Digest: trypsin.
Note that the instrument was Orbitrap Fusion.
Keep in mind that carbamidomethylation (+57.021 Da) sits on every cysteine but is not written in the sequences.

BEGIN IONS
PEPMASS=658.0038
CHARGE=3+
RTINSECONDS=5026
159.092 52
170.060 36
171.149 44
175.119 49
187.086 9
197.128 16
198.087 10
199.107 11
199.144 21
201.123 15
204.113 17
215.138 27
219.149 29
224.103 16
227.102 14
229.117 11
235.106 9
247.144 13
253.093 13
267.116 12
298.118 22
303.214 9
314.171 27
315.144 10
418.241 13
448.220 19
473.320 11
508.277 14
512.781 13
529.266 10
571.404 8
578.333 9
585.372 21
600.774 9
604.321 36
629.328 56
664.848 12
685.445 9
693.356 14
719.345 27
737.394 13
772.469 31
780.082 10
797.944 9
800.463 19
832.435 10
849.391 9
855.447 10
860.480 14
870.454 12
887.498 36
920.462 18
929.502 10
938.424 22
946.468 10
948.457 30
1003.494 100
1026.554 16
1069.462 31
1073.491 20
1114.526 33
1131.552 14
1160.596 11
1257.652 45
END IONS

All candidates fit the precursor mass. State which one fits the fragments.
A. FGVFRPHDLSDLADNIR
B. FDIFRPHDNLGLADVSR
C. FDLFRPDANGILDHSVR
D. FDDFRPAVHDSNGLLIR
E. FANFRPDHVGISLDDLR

Select D (FDDFRPAVHDSNGLLIR).

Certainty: near certain
Marked peaks:
  175.119 y1
  235.106 a2
  512.781 y9^2
  600.774 b10^2
  685.445 y6
  772.469 y7
  797.944 y14^2
  849.391 b7
  855.447 y15^2
  887.498 y8
  920.462 a8
  948.457 b8